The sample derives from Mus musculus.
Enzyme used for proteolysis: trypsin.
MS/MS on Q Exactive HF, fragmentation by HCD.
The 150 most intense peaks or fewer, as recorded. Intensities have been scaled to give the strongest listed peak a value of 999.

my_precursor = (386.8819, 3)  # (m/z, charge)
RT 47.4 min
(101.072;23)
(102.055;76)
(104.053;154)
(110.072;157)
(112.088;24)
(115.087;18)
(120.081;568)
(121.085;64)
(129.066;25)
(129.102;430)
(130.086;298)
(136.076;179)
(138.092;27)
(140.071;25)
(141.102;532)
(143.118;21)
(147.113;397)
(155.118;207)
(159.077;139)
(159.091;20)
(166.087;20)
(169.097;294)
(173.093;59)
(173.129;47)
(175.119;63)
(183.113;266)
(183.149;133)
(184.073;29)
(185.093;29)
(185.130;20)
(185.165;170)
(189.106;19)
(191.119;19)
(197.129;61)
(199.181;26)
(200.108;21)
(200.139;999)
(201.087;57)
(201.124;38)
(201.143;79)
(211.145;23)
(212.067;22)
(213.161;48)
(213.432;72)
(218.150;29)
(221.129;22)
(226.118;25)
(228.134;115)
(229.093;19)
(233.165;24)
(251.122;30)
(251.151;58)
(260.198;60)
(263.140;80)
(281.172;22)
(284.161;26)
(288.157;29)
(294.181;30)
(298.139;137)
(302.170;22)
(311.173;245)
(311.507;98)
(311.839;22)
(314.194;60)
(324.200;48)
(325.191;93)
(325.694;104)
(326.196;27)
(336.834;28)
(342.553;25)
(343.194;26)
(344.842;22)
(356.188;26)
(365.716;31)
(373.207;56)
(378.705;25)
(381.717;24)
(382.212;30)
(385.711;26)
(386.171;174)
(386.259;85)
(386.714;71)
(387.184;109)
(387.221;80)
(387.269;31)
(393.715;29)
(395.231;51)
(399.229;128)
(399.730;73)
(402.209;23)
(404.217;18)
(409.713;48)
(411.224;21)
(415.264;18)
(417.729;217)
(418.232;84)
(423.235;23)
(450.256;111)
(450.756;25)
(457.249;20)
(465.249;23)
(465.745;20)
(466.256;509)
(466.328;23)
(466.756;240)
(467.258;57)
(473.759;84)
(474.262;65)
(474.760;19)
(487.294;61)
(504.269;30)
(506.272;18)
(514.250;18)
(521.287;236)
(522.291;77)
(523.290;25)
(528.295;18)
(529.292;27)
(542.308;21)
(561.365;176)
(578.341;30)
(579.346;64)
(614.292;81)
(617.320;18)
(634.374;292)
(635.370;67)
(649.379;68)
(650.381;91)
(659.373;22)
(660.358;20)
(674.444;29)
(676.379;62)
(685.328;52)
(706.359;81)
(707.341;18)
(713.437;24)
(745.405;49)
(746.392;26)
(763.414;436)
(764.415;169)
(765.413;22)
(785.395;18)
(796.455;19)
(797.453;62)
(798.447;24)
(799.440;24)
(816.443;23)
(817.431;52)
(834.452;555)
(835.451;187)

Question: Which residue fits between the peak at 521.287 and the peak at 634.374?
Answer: Measured gap 113.087 versus residue mass 113.084: a match to leucine or isoleucine (L/I).

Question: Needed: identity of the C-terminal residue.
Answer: Lysine (K)

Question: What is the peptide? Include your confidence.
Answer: NLPAEISRMK
Estimated confidence: 99%

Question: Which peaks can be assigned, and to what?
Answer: 147.113 y1 +K, 521.287 y4 +SRM, 634.374 y5 +I, 763.414 y6 +E, 382.212 y6²⁺, 834.452 y7 +A, 417.729 y7²⁺, 466.256 y8²⁺ +P, 311.173 y8³⁺, 228.134 b2 +NL, 325.191 b3 +P, 129.102 y1-H2O, 130.086 y1-NH3, 745.405 y6-H2O, 746.392 y6-NH3, 373.207 y6-H2O²⁺, 816.443 y7-H2O, 817.431 y7-NH3, 457.249 y8-H2O²⁺, 200.139 a2, 141.102 internal PA-CO, 169.097 internal PA, 173.093 internal AE-CO, 173.129 internal IS-CO, 183.113 internal IS-H2O, 183.149 internal LP-CO, 201.087 internal AE, 201.124 internal IS, 211.145 internal LP, 298.139 internal PAE, 411.224 internal LPAE, 102.055 immonium E, 104.053 immonium M, 112.088 immonium R-NH3, 201.143 a2+i, 311.507 y8³⁺+i, 311.839 y8³⁺+2i, 326.196 b3+i, 418.232 y7²⁺+i, 466.756 y8²⁺+i, 467.258 y8²⁺+2i, 522.291 y4+i, 523.290 y4+2i, 764.415 y6+i, 765.413 y6+2i, 835.451 y7+i